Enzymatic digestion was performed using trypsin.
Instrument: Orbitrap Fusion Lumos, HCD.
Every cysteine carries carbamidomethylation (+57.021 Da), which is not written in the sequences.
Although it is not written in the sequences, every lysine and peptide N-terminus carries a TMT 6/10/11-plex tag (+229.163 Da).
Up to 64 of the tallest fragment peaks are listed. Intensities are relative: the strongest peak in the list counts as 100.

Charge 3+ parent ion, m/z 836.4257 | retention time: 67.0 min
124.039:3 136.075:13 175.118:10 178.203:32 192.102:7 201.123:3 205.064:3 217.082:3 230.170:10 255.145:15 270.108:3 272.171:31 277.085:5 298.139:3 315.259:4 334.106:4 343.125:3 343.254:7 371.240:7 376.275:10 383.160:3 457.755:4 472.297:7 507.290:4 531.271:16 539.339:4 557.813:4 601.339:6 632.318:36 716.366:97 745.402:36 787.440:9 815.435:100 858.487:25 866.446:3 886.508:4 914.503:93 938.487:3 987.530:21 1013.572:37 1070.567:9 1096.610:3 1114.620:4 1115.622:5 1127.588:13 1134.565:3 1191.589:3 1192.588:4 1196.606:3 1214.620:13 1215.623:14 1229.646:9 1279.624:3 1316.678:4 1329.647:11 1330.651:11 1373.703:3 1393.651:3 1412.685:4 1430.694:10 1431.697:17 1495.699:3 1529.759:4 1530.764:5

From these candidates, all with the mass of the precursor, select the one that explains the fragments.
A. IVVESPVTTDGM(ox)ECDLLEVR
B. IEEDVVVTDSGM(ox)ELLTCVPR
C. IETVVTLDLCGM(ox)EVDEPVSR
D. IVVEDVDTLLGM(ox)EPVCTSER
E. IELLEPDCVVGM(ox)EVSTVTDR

B, peptide IEEDVVVTDSGM(ox)ELLTCVPR. Tally of matched b and y ions: 2 for A, 22 for B, 3 for C, 2 for D and 3 for E.

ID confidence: secure, 99%
Assigned peaks: y1 at 175.118, y2 at 272.171, y3 at 371.240, y4 at 531.271, y5 at 632.318, y6 at 745.402, y7 at 858.487, y8 at 987.530, y9 at 1134.565, y10 at 1191.589, y12 at 1393.651, b1 at 343.254, b2 at 472.297, b3 at 601.339, b4 at 716.366, b5 at 815.435, b6 at 914.503, b7 at 1013.572, b8 at 1114.620, b9 at 1229.646, b10 at 1316.678, b11 at 1373.703, y2-NH3 at 255.145, y9-CH4SO at 1070.567, y10-CH4SO at 1127.588, y11-CH4SO at 1214.620, y12-CH4SO at 1329.647, y13-CH4SO at 1430.694, y14-CH4SO at 1529.759, b8-H2O at 1096.610, a1 at 315.259, a5 at 787.440, a6 at 886.508, internal VT at 201.123, internal GM(ox) at 205.064, internal TD at 217.082, internal M(ox)E at 277.085, internal GM(ox)E at 334.106, whole tag at 230.170, b8 isotope at 1115.622, y10 isotope at 1192.588, y11-CH4SO isotope at 1215.623, y12-CH4SO isotope at 1330.651, y13-CH4SO isotope at 1431.697, y14-CH4SO isotope at 1530.764